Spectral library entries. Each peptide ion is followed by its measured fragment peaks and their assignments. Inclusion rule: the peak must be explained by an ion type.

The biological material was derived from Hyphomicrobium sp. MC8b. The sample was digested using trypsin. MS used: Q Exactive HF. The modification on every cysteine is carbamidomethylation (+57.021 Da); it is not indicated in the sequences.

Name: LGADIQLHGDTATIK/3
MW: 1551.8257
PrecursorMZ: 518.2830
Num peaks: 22
110.071 52 imm(H)
129.102 100 y1-H2O
130.086 77 y1-NH3
143.118 34 a2
147.113 94 y1
171.113 59 b2
224.139 6 b3-H2O
242.149 28 b3
244.093 69 int GAD
260.197 33 y2
310.113 7 int HGD
329.182 32 a4
357.175 35 b4
361.244 9 y3
421.722 10 y8++
432.279 7 y4
470.262 7 b5
533.328 18 y5
705.383 41 y7
824.416 18 y8-H2O
842.436 43 y8
955.525 33 y9
Est. probability: 0.99

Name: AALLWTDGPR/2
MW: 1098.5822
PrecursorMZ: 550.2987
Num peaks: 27
86.097 100 imm(L/I)
112.087 2 imm(R-NH3)
115.087 12 a2
127.086 2 int GP-CO
143.081 18 b2
155.081 2 int GP
157.133 3 int AL-CO
158.093 1 y1-NH3
159.091 11 imm(W)
175.119 14 y1
185.129 4 int AL
199.180 11 int LL-CO
227.177 2 int LL
255.145 4 y2-NH3
256.165 32 b3
272.174 5 y2
312.166 6 y3-NH3
329.193 75 y3
357.664 2 y6-NH3++
427.194 4 y4-NH3
444.219 5 y4
528.236 1 y5-NH3
545.269 21 y5
713.339 2 y6-H2O
731.345 46 y6
844.429 21 y7
957.511 4 y8
Est. probability: 0.99

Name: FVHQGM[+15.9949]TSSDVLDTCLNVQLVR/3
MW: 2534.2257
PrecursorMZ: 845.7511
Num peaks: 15
175.119 100 y1
274.188 18 y2
387.271 16 y3
515.330 48 y4
614.395 19 y5
716.317 27 b6
728.445 94 y6
841.522 74 y7
1001.551 76 y8
1102.602 72 y9
1106.459 63 b10
1200.608 21 y10-NH3
1205.528 47 b11
1217.630 76 y10
1330.697 24 y11
Est. probability: 0.99